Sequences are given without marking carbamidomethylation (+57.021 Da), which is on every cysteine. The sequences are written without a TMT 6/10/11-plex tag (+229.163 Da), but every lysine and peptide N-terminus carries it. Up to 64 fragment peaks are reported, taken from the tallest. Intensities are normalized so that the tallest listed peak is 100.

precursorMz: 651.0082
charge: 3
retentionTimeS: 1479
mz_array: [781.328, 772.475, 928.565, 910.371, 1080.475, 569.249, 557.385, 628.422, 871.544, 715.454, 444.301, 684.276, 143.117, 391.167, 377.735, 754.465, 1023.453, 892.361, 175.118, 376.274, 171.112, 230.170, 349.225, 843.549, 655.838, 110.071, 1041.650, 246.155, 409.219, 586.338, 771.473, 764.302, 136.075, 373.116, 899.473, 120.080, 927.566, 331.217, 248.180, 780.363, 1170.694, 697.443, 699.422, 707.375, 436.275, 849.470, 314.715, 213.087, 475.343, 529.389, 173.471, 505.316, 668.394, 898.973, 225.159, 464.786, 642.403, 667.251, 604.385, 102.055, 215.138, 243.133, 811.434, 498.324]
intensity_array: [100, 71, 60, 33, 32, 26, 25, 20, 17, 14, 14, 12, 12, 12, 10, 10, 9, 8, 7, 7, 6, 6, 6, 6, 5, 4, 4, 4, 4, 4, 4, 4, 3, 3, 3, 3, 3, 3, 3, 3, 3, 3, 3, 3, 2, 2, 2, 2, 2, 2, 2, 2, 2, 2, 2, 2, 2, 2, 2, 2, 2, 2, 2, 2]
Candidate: TLIASGVGIEPDCYAR
Conf.: 99%
Formula: C82[13C]4H140N21[15N]O27S | Calculated mass: 1950.0084 Da | Bond coverage: 15 of 15 | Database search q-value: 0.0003 | Source protein: Chitin synthase export chaperone (CTHT_0072160, G0SFU4) | Protein positions: 26-41 | Taxon: Chaetomium thermophilum | Precursor neutral mass: 1950.003 Da
Peaks accounted for: imm. E = 102.055 | imm. Y = 136.075 | int(GI-CO) = 143.117 | int(GI) = 171.112 | y1 = 175.118 | int(PD) = 213.087 | int(IE-CO) = 215.138 | whole tag = 230.170 | int(IE) = 243.133 | y2 = 246.155 | b1 = 331.217 | int(PDC) = 373.116 | y6++ = 391.167 | y3 = 409.219 | b2 = 444.301 | a3 = 529.389 | b3 = 557.385 | y4 = 569.249 | b4 = 628.422 | y5-NH3 = 667.251 | y5 = 684.276 | b5-H2O = 697.443 | b5 = 715.454 | b6-H2O = 754.465 | y6-NH3 = 764.302 | b6 = 772.475 | y6 = 781.328 | a7 = 843.549 | b7 = 871.544 | y7-H2O = 892.361 | y7 = 910.371 | b8 = 928.565 | y8 = 1023.453 | b9 = 1041.650 | y9 = 1080.475 | b10 = 1170.694

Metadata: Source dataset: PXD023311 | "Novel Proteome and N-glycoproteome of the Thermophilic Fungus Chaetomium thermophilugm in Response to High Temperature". Taxon: Thermochaetoides thermophila. Experimental condition: strain: CGMCC 3.17990; material: mycelium; medium: CCM medium; time: 3 days growth; temperature: 30, 50 and 55 °C mixed in one TMT set; fraction: 4. Enzymatic digestion was performed using trypsin. Instrument and fragmentation method: Q Exactive Plus, HCD.